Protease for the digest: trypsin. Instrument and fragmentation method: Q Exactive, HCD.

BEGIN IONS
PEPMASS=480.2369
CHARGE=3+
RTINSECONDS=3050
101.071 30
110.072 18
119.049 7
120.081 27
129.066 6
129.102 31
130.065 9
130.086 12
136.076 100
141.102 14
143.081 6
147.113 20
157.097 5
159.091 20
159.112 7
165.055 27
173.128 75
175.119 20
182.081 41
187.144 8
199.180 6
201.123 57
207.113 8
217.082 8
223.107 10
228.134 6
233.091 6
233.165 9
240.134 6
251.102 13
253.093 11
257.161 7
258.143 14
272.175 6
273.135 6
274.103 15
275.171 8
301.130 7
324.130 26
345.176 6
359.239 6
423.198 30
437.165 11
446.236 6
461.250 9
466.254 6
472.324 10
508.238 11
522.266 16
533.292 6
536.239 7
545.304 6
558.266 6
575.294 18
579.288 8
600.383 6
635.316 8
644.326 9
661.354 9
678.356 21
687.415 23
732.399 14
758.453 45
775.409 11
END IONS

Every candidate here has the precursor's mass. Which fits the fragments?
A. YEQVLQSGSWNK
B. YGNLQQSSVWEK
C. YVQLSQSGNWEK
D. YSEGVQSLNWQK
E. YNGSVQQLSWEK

It's D: YSEGVQSLNWQK. Number of matched b and y ions: 1 for A, 1 for B, 1 for C, 8 for D and 1 for E.

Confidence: 0.99
Assignments:
101.071	Imm-Q
129.102	y1-H2O
130.086	y1-NH3
136.076	Imm-Y
147.113	y1
159.091	Imm-W
223.107	a2
233.091	b2-H2O
251.102	b2
257.161	y2-H2O
258.143	y2-NH3
274.103	int SEG
275.171	y2
437.165	b4
461.250	y3
508.238	a5
536.239	b5
558.266	y4-NH3
575.294	y4
775.409	y6